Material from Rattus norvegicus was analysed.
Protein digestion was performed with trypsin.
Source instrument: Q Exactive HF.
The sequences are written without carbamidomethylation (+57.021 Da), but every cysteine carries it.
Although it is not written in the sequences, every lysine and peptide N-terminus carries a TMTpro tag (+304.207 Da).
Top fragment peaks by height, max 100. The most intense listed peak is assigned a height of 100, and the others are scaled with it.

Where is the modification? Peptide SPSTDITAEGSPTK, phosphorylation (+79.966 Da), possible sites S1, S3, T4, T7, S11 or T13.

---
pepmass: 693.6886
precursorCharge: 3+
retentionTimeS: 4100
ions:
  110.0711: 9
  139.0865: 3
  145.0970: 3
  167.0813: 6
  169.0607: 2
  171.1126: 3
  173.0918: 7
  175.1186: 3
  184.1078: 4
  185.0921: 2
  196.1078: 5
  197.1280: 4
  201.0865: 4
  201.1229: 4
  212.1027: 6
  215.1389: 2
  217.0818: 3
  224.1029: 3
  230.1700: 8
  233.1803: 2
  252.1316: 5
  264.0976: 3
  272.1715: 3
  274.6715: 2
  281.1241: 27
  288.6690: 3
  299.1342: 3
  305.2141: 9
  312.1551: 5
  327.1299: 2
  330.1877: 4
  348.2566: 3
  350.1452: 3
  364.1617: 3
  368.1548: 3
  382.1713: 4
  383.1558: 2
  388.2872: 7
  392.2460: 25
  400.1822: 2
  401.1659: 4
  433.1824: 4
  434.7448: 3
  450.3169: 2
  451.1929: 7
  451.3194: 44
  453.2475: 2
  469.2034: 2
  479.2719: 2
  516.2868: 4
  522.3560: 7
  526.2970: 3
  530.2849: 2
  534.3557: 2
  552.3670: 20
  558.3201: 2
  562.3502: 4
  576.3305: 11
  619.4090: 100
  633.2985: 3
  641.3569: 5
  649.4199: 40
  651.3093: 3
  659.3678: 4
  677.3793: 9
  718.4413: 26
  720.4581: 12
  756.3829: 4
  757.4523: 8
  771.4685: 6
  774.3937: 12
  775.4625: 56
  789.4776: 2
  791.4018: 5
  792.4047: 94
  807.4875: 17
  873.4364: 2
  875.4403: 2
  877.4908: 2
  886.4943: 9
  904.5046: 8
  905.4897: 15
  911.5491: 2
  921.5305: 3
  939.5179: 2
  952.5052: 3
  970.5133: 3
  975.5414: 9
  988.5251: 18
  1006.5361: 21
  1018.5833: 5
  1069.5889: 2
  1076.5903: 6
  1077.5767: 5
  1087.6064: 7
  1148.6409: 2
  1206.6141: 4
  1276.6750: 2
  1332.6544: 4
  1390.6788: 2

Placement on S11 fits y2 at 552.3670 and y3 at 649.4199; placement on T13 does not. b7 at 1006.5361, b8 at 1077.5767 and b9 at 1206.6141 can be matched with the modification on S11, but not with it on T7. S11 fits b4 at 677.3793, b5 at 792.4047 and b7 at 1006.5361; the alternative, T4, fails to. The modification is located at S11, i.e. SPSTDITAEGS[Phospho]PTK.

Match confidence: very high, 99%
Peak annotations: 145.0970 = TA-CO internal, 167.0813 = PS-H2O internal, 173.0918 = TA internal, 185.0921 = PS internal, 197.1280 = IT-H2O internal, 201.0865 = AE internal, 215.1389 = IT internal, 217.0818 = TD internal, 305.2141 = intact tag, 392.2460 = b1, 401.1659 = PSTD internal, 451.3194 = y1, 534.3557 = y2-H2O, 552.3670 = y2, 558.3201 = b3-H2O, 576.3305 = b3, 649.4199 = y3, 659.3678 = b4-H2O, 677.3793 = b4, 718.4413 = y4-H3PO4, 774.3937 = b5-H2O, 775.4625 = y5-H3PO4, 792.4047 = b5, 873.4364 = y5, 877.4908 = a6, 904.5046 = y6-H3PO4, 905.4897 = b6, 975.5414 = y7-H3PO4, 988.5251 = b7-H2O, 1006.5361 = b7, 1076.5903 = y8-H3PO4, 1077.5767 = b8, 1206.6141 = b9, 1332.6544 = b11-H3PO4